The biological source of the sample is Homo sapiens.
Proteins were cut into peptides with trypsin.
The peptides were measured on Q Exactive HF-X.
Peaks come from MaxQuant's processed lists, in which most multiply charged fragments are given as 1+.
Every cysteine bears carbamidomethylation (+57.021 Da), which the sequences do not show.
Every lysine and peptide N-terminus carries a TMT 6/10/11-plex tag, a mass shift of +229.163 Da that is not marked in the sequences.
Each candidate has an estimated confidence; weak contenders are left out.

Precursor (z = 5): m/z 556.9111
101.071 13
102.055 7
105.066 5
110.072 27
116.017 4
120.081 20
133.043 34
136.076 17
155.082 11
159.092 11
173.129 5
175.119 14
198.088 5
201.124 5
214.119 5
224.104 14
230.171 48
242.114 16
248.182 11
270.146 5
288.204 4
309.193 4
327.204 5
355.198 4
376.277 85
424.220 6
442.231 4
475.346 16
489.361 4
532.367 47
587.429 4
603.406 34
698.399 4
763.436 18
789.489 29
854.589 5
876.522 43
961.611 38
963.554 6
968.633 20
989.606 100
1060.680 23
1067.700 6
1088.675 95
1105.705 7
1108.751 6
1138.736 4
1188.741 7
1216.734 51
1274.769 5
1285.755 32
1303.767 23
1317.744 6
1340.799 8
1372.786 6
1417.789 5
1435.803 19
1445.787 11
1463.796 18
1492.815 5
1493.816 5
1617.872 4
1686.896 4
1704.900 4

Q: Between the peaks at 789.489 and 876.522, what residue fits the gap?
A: Gap of 87.033 observed, consistent with residue mass 87.032 for serine (S).

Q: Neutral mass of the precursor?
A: It is 2779.519 Da, since (m/z − 1.00728) × 5 gives that value.

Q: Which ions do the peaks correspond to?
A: 376.277 (y1 +K), 475.346 (y2 +V), 532.367 (y3 +G), 603.406 (y4 +A), 763.436 (y5 +C), 963.554 (y7 +SL), 1317.744 (y11), 789.489 (b3 +SKD), 876.522 (b4 +S), 989.606 (b5 +L), 1088.675 (b6 +V), 1216.734 (b7 +Q), 1303.767 (b8 +S), 1463.796 (b9 +C), 1617.872 (b11 +PG), 1704.900 (b12 +S), 1285.755 (b8-H2O), 1445.787 (b9-H2O), 1686.896 (b12-H2O), 961.611 (a5), 1060.680 (a6), 1188.741 (a7), 1435.803 (a9), 155.082 (internal PG), 173.129 (internal SL-CO), 201.124 (internal SL), 224.104 (internal PGS-H2O), 242.114 (internal PGS), 355.198 (internal PGSL), 442.231 (internal PGSLS), 101.071 (imm. Q), 133.043 (imm. C(cam)), 230.171 (whole tag)

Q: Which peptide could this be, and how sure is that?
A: SKDSLVQSCPGSLSLCAGVK
Match confidence: 98%

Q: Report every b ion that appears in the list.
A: b3, b4, b5, b6, b7, b8, b9, b11 and b12.

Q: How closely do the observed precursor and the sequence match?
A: The error is +0.4 ppm, given a calculated m/z of 556.9109.

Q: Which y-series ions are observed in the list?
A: y1, y2, y3, y4, y5, y7 and y11.

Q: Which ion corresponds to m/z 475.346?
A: That peak, m/z 475.346, is y2: the last 2 residues (VK), charge 1+.